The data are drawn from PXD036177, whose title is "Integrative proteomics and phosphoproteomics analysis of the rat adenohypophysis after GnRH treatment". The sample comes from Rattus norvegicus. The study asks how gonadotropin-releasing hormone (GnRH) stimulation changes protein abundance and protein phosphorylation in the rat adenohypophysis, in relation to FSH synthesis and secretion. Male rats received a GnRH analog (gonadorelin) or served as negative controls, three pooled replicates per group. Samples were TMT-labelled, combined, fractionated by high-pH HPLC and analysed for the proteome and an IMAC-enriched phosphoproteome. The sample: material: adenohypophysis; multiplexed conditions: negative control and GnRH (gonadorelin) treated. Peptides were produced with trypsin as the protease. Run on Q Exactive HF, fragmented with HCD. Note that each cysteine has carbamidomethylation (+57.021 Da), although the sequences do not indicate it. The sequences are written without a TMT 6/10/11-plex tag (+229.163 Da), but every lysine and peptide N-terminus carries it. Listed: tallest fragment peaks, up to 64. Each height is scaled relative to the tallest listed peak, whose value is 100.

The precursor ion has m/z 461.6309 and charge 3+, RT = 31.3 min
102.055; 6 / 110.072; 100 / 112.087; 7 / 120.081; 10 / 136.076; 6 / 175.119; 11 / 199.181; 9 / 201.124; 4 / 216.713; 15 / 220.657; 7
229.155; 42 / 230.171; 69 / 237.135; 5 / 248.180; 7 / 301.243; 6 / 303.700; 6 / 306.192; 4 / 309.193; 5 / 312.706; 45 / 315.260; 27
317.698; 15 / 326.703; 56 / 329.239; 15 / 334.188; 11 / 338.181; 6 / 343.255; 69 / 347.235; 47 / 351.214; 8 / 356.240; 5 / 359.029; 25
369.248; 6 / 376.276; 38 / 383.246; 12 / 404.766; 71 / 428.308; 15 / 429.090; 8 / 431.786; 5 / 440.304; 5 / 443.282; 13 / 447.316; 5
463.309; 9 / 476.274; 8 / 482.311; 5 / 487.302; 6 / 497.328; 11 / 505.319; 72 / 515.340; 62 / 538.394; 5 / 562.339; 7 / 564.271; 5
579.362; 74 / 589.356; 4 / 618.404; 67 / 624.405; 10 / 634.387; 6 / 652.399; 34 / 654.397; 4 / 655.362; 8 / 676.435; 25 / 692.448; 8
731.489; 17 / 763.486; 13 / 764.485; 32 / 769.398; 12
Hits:
* VVSHLIEK, probability 99%
Explained intensity: 46%
Cleavages seen: 7 of 7
Measured neutral mass: 1381.871 Da
Order taken from the database: none
Annotated peaks:
102.055; 6 (imm. E) / 110.072; 100 (imm. H) / 112.087; 7 (unknown) / 120.081; 10 (unknown) / 136.076; 6 (unknown) / 175.119; 11 (unknown) / 199.181; 9 (unknown) / 201.124; 4 (unknown) / 216.713; 15 (unknown) / 220.657; 7 (unknown)
229.155; 42 (unknown) / 230.171; 69 (tag ion) / 237.135; 5 (unknown) / 248.180; 7 (unknown) / 301.243; 6 (a1) / 303.700; 6 (unknown) / 306.192; 4 (unknown) / 309.193; 5 (unknown) / 312.706; 45 (unknown) / 315.260; 27 (unknown)
317.698; 15 (b4-H2O++) / 326.703; 56 (b4++) / 329.239; 15 (b1) / 334.188; 11 (unknown) / 338.181; 6 (SHL internal) / 343.255; 69 (unknown) / 347.235; 47 (unknown) / 351.214; 8 (unknown) / 356.240; 5 (unknown) / 359.029; 25 (unknown)
369.248; 6 (unknown) / 376.276; 38 (y1) / 383.246; 12 (b5++) / 404.766; 71 (unknown) / 428.308; 15 (b2) / 429.090; 8 (unknown) / 431.786; 5 (unknown) / 440.304; 5 (unknown) / 443.282; 13 (unknown) / 447.316; 5 (unknown)
463.309; 9 (unknown) / 476.274; 8 (unknown) / 482.311; 5 (unknown) / 487.302; 6 (unknown) / 497.328; 11 (b3-H2O) / 505.319; 72 (y2) / 515.340; 62 (b3) / 538.394; 5 (unknown) / 562.339; 7 (unknown) / 564.271; 5 (unknown)
579.362; 74 (unknown) / 589.356; 4 (unknown) / 618.404; 67 (y3) / 624.405; 10 (a4) / 634.387; 6 (b4-H2O) / 652.399; 34 (b4) / 654.397; 4 (unknown) / 655.362; 8 (unknown) / 676.435; 25 (unknown) / 692.448; 8 (unknown)
731.489; 17 (y4) / 763.486; 13 (unknown) / 764.485; 32 (unknown) / 769.398; 12 (unknown)